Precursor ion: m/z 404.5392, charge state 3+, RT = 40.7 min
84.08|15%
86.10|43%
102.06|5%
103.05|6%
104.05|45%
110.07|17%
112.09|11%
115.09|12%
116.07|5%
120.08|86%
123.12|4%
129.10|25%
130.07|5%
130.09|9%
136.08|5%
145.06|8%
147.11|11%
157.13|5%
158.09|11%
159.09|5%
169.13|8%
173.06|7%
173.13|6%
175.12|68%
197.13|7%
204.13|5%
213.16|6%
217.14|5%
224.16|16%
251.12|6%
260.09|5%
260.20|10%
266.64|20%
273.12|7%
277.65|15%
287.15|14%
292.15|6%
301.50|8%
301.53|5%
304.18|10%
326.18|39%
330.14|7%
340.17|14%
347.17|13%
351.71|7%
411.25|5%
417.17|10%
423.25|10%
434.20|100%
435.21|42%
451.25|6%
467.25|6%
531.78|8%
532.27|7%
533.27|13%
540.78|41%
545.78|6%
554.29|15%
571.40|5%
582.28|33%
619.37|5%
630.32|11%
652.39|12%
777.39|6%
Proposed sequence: MFRFPVSGDR
Confidence: 99%
Mods: none | Monoisotopic mass: 1210.5917 Da | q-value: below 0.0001 | Source protein: DUF6421 family protein (OGH68_04270, A0ABY6I411) | Position in protein: 316-325 | Precursor neutral mass: 1210.596 Da
Ions assigned: [(175.12, "y1"), (347.17, "y3"), (434.20, "y4"), (533.27, "y5"), (630.32, "y6"), (777.39, "y7"), (467.25, "y8++"), (540.78, "y9++"), (435.21, "b3"), (582.28, "b4"), (340.17, "b5++"), (158.09, "y1-NH3"), (273.12, "y2-NH3"), (330.14, "y3-NH3"), (417.17, "y4-NH3"), (531.78, "y9-H2O++"), (532.27, "y9-NH3++"), (251.12, "a2"), (554.29, "a4"), (145.06, "int SG"), (169.13, "int PV-CO"), (173.06, "int GD"), (197.13, "int PV"), (260.09, "int SGD"), (304.18, "int FR"), (451.25, "int FRF"), (104.05, "immonium M"), (112.09, "immonium R-NH3"), (120.08, "immonium F")]

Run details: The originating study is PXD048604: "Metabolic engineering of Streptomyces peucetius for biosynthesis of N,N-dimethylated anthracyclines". Source organism: Streptomyces peucetius subsp. caesius. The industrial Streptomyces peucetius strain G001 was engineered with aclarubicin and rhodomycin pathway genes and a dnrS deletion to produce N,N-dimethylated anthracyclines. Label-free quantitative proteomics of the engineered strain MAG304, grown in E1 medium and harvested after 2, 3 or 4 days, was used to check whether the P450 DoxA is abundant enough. The proteins had been digested by trypsin. The peptide ions were fragmented by HCD; the mass spectrometer was Q Exactive HF.